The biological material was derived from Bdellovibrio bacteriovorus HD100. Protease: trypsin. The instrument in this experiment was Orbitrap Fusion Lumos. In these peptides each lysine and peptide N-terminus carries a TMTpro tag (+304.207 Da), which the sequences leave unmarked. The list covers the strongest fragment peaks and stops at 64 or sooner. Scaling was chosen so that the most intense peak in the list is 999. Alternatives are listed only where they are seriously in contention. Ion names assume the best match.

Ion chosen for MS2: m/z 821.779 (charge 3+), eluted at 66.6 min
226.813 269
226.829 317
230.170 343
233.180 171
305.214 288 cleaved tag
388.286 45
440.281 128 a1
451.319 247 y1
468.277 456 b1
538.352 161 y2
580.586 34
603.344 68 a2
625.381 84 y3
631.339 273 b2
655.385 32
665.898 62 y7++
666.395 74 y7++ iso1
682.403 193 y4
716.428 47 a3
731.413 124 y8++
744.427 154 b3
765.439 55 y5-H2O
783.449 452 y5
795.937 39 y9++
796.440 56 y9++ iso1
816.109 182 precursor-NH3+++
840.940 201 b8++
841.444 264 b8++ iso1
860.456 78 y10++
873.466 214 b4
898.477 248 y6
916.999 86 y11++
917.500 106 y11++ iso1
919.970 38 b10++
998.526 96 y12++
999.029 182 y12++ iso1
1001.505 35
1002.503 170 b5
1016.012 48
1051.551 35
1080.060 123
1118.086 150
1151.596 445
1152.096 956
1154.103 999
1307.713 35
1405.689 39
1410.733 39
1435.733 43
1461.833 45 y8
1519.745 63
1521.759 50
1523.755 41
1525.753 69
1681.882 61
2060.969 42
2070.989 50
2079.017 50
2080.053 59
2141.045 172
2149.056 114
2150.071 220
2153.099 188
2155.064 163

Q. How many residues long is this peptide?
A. It has 13 residues.

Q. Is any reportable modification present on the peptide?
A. No, none to report.

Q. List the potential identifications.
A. YYLEEMKDTGSSK 99%

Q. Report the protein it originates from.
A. Prepilin-type N-terminal cleavage/methylation domain-containing protein (Bd2210, Q6ML13), residues 261 to 273.

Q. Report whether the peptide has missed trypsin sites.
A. No cut occurred after K7, so the count is 1.